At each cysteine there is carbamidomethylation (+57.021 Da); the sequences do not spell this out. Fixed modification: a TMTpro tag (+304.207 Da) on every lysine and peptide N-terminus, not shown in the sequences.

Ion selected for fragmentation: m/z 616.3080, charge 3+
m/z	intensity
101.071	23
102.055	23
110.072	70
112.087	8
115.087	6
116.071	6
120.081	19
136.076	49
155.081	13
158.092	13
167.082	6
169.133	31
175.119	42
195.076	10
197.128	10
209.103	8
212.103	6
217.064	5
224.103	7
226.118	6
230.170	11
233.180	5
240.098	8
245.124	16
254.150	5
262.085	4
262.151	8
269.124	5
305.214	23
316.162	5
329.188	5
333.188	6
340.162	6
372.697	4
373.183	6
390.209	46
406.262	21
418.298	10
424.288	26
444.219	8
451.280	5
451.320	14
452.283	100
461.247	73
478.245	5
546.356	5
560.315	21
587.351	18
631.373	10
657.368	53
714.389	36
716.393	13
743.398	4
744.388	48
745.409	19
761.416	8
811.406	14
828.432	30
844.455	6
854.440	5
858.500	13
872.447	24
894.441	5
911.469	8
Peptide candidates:
- FYEQM(+15.99)NGPVAGASR (confidence 99%)
Mods: oxidation on M5 | Intensity explained: 75% | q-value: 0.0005 | Source protein: Elongation factor 1-delta (EEF1D, P29692) | Protein positions: 25-38 | Order not fixed by the main ion series: Y2-E3
Peaks accounted for: 175.12: y(1) | 262.15: y(2) | 333.19: y(3) | 390.21: y(4) | 461.25: y(5) | 560.32: y(6) | 657.37: y(7) | 329.19: y(7)²⁺ | 714.39: y(8) | 828.43: y(9) | 452.28: b(1) | 744.39: b(3) | 872.45: b(4) | 158.09: y(1)-NH3 | 245.12: y(2)-NH3 | 316.16: y(3)-NH3 | 373.18: y(4)-NH3 | 444.22: y(5)-NH3 | 811.41: y(9)-NH3 | 911.47: y(10)-CH4SO | 854.44: b(4)-H2O | 424.29: a(1) | 587.35: a(2) | 716.39: a(3) | 844.46: a(4) | 155.08: GP internal | 169.13: PV-CO internal | 197.13: PV internal | 254.15: GPV internal | 262.09: M(+15.99)N internal | 269.12: NGP internal | 101.07: imm(Q) | 102.06: imm(E) | 112.09: imm(R-NH3) | 120.08: imm(F) | 136.08: imm(Y) | 305.21: intact tag

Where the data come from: The sample material stems from Homo sapiens. Time-resolved IMPRINTS-CETSA (thermal shift proteomics) study of PC3 prostate cancer cells treated with 1 mM gemfibrozil, to find proteins whose thermal stability changes over time after treatment. DMSO control and four treatment times (30 min, 2 h, 6 h, 12 h) in three biological replicates were TMT16-multiplexed per heating temperature and fractionated before LC-MS. Recorded for this sample: strain: PC3; fraction: 8. Protein digestion was performed with trypsin. Fragment spectra were generated by HCD and measured on Q Exactive.